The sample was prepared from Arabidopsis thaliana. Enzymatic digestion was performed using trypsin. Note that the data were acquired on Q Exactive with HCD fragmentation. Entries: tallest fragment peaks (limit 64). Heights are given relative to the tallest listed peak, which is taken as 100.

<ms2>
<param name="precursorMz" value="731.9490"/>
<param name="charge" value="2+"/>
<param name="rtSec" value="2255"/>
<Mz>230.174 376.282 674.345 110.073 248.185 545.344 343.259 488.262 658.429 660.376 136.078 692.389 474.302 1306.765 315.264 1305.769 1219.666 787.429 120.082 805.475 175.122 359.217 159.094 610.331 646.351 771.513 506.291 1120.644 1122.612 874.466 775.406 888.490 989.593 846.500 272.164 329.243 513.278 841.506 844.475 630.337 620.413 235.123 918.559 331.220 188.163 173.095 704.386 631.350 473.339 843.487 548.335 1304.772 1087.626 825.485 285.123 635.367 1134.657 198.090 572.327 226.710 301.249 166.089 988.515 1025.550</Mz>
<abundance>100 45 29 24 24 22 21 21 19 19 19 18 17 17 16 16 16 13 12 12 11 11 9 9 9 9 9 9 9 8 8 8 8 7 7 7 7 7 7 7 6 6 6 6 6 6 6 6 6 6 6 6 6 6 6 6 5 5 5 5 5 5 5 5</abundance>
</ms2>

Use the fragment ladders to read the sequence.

With m/z 731.9490 and charge 2+, the precursor has a neutral mass of 1461.883 Da.

y ladder as read from the C-terminus, with water plus a proton (19.018) as the base:
y1 376.282: +357.264 = K(+229.16)
y3 548.335: +172.053 = a mass that would fit D + G
y4 635.367: +87.032 = S
y5 692.389: +57.022 = G
y6 805.475: +113.086 = L/I
y7 918.559: +113.084 = L/I
y8 989.593: +71.034 = A
y9 1120.644: +131.051 = M
Last y ion to whole peptide (MH+): 342.25 = L/I with the terminal +229.16

b series, read from the N-terminus, starting from a proton (1.007):
b1 343.259: +342.252 = L/I with the terminal +229.16
b2 474.302: +131.043 = M
b3 545.344: +71.042 = A
b4 658.429: +113.085 = L/I
b5 771.513: +113.084 = L/I
b? 1087.626: +316.113 = a mass that would fit C(+57.02) + R
From the last b ion up to MH+ less water: 357.25 = K(+229.16)

These steps get as far as (+229.16)-LMALLGS[gap 172.053]K(+229.16), leaving the gaps open. Read L as L or I.

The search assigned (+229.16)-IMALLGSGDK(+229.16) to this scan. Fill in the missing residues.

Gap 172.053 -> GD (172.048)
Total: 1461.863 Da calculated, 1461.883 Da from the precursor.

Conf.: 0.99
Fragment matches: 230.17 tag ion, 315.26 a1, 343.26 b1, 376.28 y1, 474.30 b2, 545.34 b3, 548.34 y3, 635.37 y4, 658.43 b4, 692.39 y5, 771.51 b5, 805.48 y6, 918.56 y7, 989.59 y8, 1087.63 b9, 1120.64 y9